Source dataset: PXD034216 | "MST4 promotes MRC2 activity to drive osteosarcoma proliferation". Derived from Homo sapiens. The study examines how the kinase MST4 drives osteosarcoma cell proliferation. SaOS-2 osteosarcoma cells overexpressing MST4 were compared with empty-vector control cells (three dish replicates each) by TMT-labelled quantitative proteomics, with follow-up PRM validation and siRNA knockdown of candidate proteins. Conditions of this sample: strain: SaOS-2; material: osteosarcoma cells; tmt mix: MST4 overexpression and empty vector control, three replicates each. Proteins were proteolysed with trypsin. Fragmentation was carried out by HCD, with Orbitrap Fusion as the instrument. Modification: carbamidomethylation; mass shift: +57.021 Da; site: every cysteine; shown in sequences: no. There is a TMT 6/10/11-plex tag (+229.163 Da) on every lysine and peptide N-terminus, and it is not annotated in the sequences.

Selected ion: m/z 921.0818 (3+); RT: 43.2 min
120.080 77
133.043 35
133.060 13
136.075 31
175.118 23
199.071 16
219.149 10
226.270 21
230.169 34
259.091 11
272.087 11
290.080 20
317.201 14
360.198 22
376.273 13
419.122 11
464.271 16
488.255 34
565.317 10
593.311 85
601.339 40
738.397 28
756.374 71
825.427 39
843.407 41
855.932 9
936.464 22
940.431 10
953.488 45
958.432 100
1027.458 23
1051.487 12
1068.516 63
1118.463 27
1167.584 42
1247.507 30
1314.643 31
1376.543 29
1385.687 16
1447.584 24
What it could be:
1) SFEYSDCEEAFVDQSHLQANR, probability 99%
Modifications: only the fixed ones
Theoretical neutral mass: 2760.2289 Da
Intensity explained: 90%
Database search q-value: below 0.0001
From protein: Zinc finger protein 121 (ZNF121, P58317)
Location: 87-107
What each peak is:
120.080 77 immonium F
133.043 35 immonium C(cam)
133.060 13 ?
136.075 31 immonium Y
175.118 23 y1
199.071 16 ?
219.149 10 ?
226.270 21 ?
230.169 34 cleaved tag
259.091 11 internal-EE
272.087 11 ?
290.080 20 internal-CE
317.201 14 b1
360.198 22 y3
376.273 13 ?
419.122 11 internal-CEE
464.271 16 b2
488.255 34 y4
565.317 10 a3
593.311 85 b3
601.339 40 y5
738.397 28 y6
756.374 71 b4
825.427 39 y7
843.407 41 b5
855.932 9 ?
936.464 22 y8-NH3
940.431 10 b6-H2O
953.488 45 y8
958.432 100 b6
1027.458 23 ?
1051.487 12 y9-NH3
1068.516 63 y9
1118.463 27 b7
1167.584 42 y10
1247.507 30 b8
1314.643 31 y11
1376.543 29 b9
1385.687 16 y12
1447.584 24 b10